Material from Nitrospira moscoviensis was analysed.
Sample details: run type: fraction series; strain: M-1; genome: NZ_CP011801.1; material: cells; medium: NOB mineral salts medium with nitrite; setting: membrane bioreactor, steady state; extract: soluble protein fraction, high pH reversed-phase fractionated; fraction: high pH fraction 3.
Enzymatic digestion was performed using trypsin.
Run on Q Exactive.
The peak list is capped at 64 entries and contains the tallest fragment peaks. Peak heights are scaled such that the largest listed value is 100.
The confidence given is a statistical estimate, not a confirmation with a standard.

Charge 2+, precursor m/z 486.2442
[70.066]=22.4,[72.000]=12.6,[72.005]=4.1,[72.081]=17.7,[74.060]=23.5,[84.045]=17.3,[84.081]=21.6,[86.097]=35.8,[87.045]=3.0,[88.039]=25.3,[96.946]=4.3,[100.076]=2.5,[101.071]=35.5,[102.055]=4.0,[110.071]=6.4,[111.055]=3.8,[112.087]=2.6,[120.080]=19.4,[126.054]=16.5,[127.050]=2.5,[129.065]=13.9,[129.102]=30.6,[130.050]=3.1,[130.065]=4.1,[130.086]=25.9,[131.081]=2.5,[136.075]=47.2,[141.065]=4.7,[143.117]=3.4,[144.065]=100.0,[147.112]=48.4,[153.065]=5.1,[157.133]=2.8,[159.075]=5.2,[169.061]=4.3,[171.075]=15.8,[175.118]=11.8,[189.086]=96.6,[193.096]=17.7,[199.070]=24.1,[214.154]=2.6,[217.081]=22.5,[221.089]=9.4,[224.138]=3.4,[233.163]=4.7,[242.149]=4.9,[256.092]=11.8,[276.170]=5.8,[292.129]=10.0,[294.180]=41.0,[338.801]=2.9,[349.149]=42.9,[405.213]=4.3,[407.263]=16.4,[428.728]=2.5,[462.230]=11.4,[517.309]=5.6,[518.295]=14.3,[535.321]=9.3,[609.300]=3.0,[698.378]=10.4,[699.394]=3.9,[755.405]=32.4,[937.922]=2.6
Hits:
* DTGYQLFK	firm, 99%
Modified residues: none
Elemental formula: C45H66N10O14
Calculated mass: 970.4760 Da
Error: -2.2 ppm
Explained intensity: 72%
Backbone bonds with an ion: 7 of 7
Taxon: Nitrospira moscoviensis
Order not shown by the fragments: none
Annotated peaks:
[70.066]=22.4 (n/a),[72.000]=12.6 (n/a),[72.005]=4.1 (n/a),[72.081]=17.7 (n/a),[74.060]=23.5 (imm. T),[84.045]=17.3 (imm. Q-NH3),[84.081]=21.6 (imm. K-NH3),[86.097]=35.8 (imm. L/I),[87.045]=3.0 (n/a),[88.039]=25.3 (a1+),[96.946]=4.3 (n/a),[100.076]=2.5 (n/a),[101.071]=35.5 (imm. Q),[102.055]=4.0 (n/a),[110.071]=6.4 (n/a),[111.055]=3.8 (n/a),[112.087]=2.6 (n/a),[120.080]=19.4 (imm. F),[126.054]=16.5 (n/a),[127.050]=2.5 (n/a),[129.065]=13.9 (n/a),[129.102]=30.6 (y1-H2O+),[130.050]=3.1 (n/a),[130.065]=4.1 (n/a),[130.086]=25.9 (y1-NH3+),[131.081]=2.5 (int TG-CO),[136.075]=47.2 (imm. Y),[141.065]=4.7 (int TG-H2O),[143.117]=3.4 (n/a),[144.065]=100.0 (n/a),[147.112]=48.4 (y1+),[153.065]=5.1 (n/a),[157.133]=2.8 (n/a),[159.075]=5.2 (int TG),[169.061]=4.3 (n/a),[171.075]=15.8 (n/a),[175.118]=11.8 (n/a),[189.086]=96.6 (a2+),[193.096]=17.7 (int GY-CO),[199.070]=24.1 (b2-H2O+),[214.154]=2.6 (int QL-CO),[217.081]=22.5 (b2+),[221.089]=9.4 (int GY),[224.138]=3.4 (n/a),[233.163]=4.7 (n/a),[242.149]=4.9 (int QL),[256.092]=11.8 (b3-H2O+),[276.170]=5.8 (y2-H2O+),[292.129]=10.0 (int YQ),[294.180]=41.0 (y2+),[338.801]=2.9 (n/a),[349.149]=42.9 (int GYQ),[405.213]=4.3 (int YQL),[407.263]=16.4 (y3+),[428.728]=2.5 (y7++),[462.230]=11.4 (int GYQL),[517.309]=5.6 (y4-H2O+),[518.295]=14.3 (y4-NH3+),[535.321]=9.3 (y4+),[609.300]=3.0 (n/a),[698.378]=10.4 (y5+),[699.394]=3.9 (n/a),[755.405]=32.4 (y6+),[937.922]=2.6 (n/a)